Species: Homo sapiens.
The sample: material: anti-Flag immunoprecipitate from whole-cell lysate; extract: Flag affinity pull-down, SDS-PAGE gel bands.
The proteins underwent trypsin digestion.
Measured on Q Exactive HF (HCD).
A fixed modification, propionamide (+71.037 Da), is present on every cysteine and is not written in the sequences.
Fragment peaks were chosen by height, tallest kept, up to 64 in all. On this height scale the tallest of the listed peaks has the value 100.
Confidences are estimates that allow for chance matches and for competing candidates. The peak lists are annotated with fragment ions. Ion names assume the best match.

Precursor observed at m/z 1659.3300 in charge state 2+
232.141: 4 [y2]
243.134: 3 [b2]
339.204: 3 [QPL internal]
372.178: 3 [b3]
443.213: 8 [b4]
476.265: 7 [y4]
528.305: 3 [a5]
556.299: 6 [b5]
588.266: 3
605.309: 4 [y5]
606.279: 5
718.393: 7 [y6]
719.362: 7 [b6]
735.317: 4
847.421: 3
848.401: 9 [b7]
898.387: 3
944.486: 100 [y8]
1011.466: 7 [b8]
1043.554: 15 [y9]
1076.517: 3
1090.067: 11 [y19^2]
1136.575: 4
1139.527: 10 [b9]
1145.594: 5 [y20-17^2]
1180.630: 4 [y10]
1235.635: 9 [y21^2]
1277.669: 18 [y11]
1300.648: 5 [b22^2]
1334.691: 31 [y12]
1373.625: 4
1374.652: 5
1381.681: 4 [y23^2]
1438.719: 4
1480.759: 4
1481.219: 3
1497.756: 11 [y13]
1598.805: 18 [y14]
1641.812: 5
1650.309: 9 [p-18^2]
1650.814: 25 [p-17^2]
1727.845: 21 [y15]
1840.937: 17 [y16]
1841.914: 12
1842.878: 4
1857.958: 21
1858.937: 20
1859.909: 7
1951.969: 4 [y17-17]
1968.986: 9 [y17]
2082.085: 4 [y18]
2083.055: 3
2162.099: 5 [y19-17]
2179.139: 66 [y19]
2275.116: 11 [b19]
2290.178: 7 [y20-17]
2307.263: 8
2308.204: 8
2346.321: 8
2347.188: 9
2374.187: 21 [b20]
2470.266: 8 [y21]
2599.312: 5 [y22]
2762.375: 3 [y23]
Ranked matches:
1. LEEALYEYQPLQIETYGPHVPELEMLGR, 99%
Modified residues: none
Formula: C151H229N35O47S
Precursor mass error: +3.9 ppm
Bond coverage: 23 of 27
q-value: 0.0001
From protein: CDK-activating kinase assembly factor MAT1 (MNAT1, P51948)
Protein positions: 241-268
Measured neutral mass: 3316.645 Da
Residues whose order the peaks leave open: L1-E2, P21-E22, M25-L26, G27-R28